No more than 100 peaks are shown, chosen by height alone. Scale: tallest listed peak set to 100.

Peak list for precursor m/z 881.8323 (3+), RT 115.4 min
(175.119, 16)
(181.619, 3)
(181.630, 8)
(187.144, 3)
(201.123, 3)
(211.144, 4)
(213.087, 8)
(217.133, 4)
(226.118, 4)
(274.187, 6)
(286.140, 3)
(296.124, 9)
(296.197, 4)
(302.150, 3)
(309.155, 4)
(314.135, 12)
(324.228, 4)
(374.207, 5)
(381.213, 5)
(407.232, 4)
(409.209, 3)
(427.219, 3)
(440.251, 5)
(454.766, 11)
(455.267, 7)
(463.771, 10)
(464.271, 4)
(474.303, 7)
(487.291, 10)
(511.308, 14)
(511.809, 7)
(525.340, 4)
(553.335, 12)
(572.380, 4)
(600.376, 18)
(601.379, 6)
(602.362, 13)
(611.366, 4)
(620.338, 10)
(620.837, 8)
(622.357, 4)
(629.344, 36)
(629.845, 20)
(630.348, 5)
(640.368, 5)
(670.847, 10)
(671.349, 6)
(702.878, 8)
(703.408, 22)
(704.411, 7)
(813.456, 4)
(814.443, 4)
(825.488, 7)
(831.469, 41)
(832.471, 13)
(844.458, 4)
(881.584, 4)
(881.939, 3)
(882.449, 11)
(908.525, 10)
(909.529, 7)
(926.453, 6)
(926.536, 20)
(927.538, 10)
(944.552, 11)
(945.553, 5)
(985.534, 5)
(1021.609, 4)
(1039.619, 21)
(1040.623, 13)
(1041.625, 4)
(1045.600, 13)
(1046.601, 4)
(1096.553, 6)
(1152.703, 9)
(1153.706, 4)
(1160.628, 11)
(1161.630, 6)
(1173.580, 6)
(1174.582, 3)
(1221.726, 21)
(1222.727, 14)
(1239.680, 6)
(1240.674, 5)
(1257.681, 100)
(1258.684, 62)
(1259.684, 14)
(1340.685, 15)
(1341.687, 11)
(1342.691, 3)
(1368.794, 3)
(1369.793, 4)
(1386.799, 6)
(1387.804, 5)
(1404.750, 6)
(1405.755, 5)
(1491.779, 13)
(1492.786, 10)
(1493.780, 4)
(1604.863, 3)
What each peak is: y1 +R = 175.12 | y2 +V = 274.19 | y4 +TV = 474.30 | y5 +Q = 602.36 | y6 +T = 703.41 | y7 +Q = 831.47 | y8 +I = 944.55 | y9 +T = 1045.60 | y10 +D = 1160.63 | y11 +P = 1257.68 | y11++ = 629.34 | y12 +F = 1404.75 | y12++ = 702.88 | y13 +S = 1491.78 | y14 +I = 1604.86 | b2 +LP = 211.14 | b3 +L = 324.23 | b4 +Y = 487.29 | b5 +L = 600.38 | b7 +PQ = 825.49 | b8 +T = 926.54 | b9 +L = 1039.62 | b10 +I = 1152.70 | b12 +SF = 1386.80 | y7-H2O = 813.46 | y7-NH3 = 814.44 | y7-H2O++ = 407.23 | y8-H2O++ = 463.77 | y11-H2O = 1239.68 | y11-H2O++ = 620.34 | b8-H2O = 908.53 | b9-H2O = 1021.61 | b11-H2O = 1221.73 | b12-H2O = 1368.79 | a5 = 572.38 | IS internal = 201.12 | PD internal = 213.09 | PQ internal = 226.12 | PDT-H2O internal = 296.12 | PDT internal = 314.14 | PLY internal = 374.21 | PDTI internal = 427.22 | LPQT internal = 440.25 | PQTLI internal = 553.34 | PQTLIS internal = 640.37 | y8-H2O++ M+1 = 464.27 | b5 M+1 = 601.38 | y11-H2O++ M+1 = 620.84 | y11++ M+1 = 629.85 | y11++ M+2 = 630.35 | y6 M+1 = 704.41 | y7 M+1 = 832.47 | b8-H2O M+1 = 909.53 | b8 M+1 = 927.54 | y8 M+1 = 945.55 | b9 M+1 = 1040.62 | b9 M+2 = 1041.63 | y9 M+1 = 1046.60 | b10 M+1 = 1153.71 | y10 M+1 = 1161.63 | b11-H2O M+1 = 1222.73 | y11-H2O M+1 = 1240.67 | y11 M+1 = 1258.68 | y11 M+2 = 1259.68 | b12-H2O M+1 = 1369.79 | b12 M+1 = 1387.80 | y12 M+1 = 1405.76 | y13 M+1 = 1492.79 | y13 M+2 = 1493.78
Sequence: LPLYLPQTLISFPDTIQTQTVVR
Probability: 99%
Calculated mass: 2642.4683 Da
Share of listed intensity explained: 81%
Protein's organism: Cricetulus griseus
Precursor neutral mass: 2642.475 Da
Stretches of unproven order: L1-P2, P6-Q7, T20-V21

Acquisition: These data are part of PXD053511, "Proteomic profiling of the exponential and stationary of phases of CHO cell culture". The sample was prepared from Cricetulus griseus. Peptides were produced with trypsin as the protease. Fragmentation: HCD; instrument: Orbitrap Eclipse.